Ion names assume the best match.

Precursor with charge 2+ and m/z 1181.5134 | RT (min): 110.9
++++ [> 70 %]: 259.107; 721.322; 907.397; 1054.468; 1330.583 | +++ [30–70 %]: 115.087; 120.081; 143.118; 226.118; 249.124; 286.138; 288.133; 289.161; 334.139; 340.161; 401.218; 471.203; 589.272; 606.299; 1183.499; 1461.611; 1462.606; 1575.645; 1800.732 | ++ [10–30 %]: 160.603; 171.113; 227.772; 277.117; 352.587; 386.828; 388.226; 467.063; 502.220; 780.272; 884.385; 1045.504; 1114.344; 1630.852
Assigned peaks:
289.16 → y3 +GGR
388.23 → y4 +V
606.30 → y5 +W[Dioxidation]
721.32 → y6 +D
907.40 → y7 +W
1054.47 → y8 +F
1183.50 → y9 +E
1330.58 → y10 +F
1461.61 → y11 +M
1575.65 → y12 +N
277.12 → b2 +EF
334.14 → b3 +G
589.27 → y5-NH3
259.11 → b2-H2O
884.39 → b8-NH3
249.12 → a2
143.12 → int(GI-CO)
171.11 → int(GI)
226.12 → int(PQ)
286.14 → int(GID)
340.16 → int(PQN)
471.20 → int(PQNM)
120.08 → imm F
1462.61 → y11 M+1
Peptide: EFGIDPQNMFEFWDW[Dioxidation]VGGR - 90%
Elemental formula: C109H144N26O32S
Theoretical neutral mass: 2361.0161 Da
Matched intensity: 76%
Bond coverage: 12 of 18
Organism: Homo sapiens
Observed mass: 2361.012 Da

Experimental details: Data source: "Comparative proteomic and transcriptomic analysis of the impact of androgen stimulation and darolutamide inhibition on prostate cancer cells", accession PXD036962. Sample source (organism): Homo sapiens. Sample conditions: strain: VCaP; material: prostate cancer cell line. The proteins underwent trypsin digestion. Setup: Q Exactive Plus, HCD.